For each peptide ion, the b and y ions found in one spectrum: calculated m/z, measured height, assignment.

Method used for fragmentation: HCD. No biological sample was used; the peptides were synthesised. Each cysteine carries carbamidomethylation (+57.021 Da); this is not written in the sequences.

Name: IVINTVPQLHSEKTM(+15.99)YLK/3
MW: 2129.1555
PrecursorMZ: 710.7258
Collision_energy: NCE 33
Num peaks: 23
147.11 61 y1
213.16 672 b2
260.20 77 y2
326.24 22 b3
423.26 40 y3
440.29 12 b4
541.33 13 b5
570.30 21 y4
576.79 45 y9++
633.33 35 y10++
671.34 51 y5
697.36 40 y11++
745.89 999 y12++
795.42 131 y13++
799.44 21 y6
845.95 99 y14++
902.97 215 y15++
928.48 82 y7
959.51 208 y16++
1015.51 126 y8
1152.57 131 y9
1265.66 62 y10
1490.77 185 y12

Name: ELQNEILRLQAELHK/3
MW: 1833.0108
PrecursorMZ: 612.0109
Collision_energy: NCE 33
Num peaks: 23
147.11 196 y1
243.13 112 b2
284.17 328 y2
299.17 10 y5++
371.19 55 b3
397.26 153 y3
485.24 18 b4
497.79 326 y8++
526.30 80 y4
554.34 571 y9++
597.34 133 y5
610.88 497 y10++
614.28 20 b5
654.87 11 b11++
675.40 400 y11++
725.39 52 y6
732.42 999 y12++
796.45 544 y13++
838.48 56 y7
844.46 13 b14++
852.99 31 y14++
994.58 13 y8
1308.73 62 b11

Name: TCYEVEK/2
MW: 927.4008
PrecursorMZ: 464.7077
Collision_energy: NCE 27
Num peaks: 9
147.11 157 y1
262.09 221 b2
276.16 115 y2
375.22 138 y3
414.18 158 y6++
504.27 142 y4
554.19 26 b4
667.33 999 y5
827.36 211 y6

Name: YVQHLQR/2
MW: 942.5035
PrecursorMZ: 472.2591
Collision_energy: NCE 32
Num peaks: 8
175.12 999 y1
263.14 75 b2
277.16 103 y4++
303.18 170 y2
390.73 82 y6++
416.26 206 y3
553.32 318 y4
681.38 607 y5

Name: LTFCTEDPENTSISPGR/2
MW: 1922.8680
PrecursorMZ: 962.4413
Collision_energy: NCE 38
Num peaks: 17
175.12 81 y1
215.14 90 b2
232.14 10 y2
329.19 237 y3
416.22 302 y8++
416.23 302 y4
522.24 6 b4
529.31 40 y5
616.34 117 y6
717.39 74 y7
831.43 125 y8
960.47 39 y9
1057.53 999 y10
1172.55 113 y11
1301.60 74 y12
1402.64 78 y13
1562.68 29 y14

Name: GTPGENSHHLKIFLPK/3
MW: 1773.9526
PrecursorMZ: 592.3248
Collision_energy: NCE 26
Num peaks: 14
147.11 29 y1
159.08 141 b2
244.17 160 y2
429.79 8 y7++
498.32 38 y8++
504.32 11 y4
610.37 12 y10++
667.39 66 y11++
731.91 38 y12++
745.50 27 y6
760.42 264 y13++
808.95 999 y14++
858.58 29 y7
995.64 12 y8

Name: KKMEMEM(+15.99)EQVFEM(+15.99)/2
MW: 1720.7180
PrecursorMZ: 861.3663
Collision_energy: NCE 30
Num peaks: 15
166.05 999 y1
257.20 37 b2
295.10 320 y2
442.16 456 y3
527.22 81 b8++
541.23 67 y4
591.25 253 b9++
640.79 155 b10++
714.32 87 b11++
778.84 126 b12++
924.40 77 b7
1053.44 105 b8
1181.50 132 b9
1280.57 168 b10
1427.64 70 b11

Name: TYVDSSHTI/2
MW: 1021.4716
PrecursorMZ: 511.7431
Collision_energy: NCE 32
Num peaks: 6
132.10 263 y1
265.12 821 b2
370.21 203 y3
544.27 229 y5
659.30 552 y6
758.37 999 y7

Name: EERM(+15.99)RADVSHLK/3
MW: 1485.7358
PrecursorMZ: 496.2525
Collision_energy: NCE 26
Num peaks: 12
147.11 618 y1
259.09 26 b2
260.20 243 y2
359.67 27 b5++
395.19 24 b6++
452.70 185 b7++
484.29 38 y4
545.75 48 b9++
583.36 58 y5
614.28 999 b10++
614.83 16 y10++
670.82 809 b11++

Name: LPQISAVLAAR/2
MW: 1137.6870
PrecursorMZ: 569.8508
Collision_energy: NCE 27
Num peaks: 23
175.12 15 y1
211.14 74 b2
246.16 14 y2
265.18 2 y5++
317.19 38 y3
339.20 158 b3
344.21 4 y7++
400.75 1 y8++
430.28 67 y4
452.29 74 b4
464.78 37 y9++
513.31 999 y10++
529.35 69 y5
539.32 24 b5
600.38 86 y6
610.36 10 b6
687.41 360 y7
709.42 13 b7
800.50 228 y8
822.51 5 b8
893.55 3 b9
928.56 176 y9
1025.61 22 y10

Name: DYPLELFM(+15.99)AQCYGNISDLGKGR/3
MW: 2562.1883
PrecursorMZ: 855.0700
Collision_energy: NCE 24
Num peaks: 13
175.12 299 y1
279.10 337 b2
376.15 102 b3
618.28 92 b5
670.32 294 y12++
734.35 85 y13++
769.87 385 y14++
843.39 561 y15++
916.92 719 y16++
973.47 695 y17++
1037.99 999 y18++
1094.53 318 y19++
1143.06 812 y20++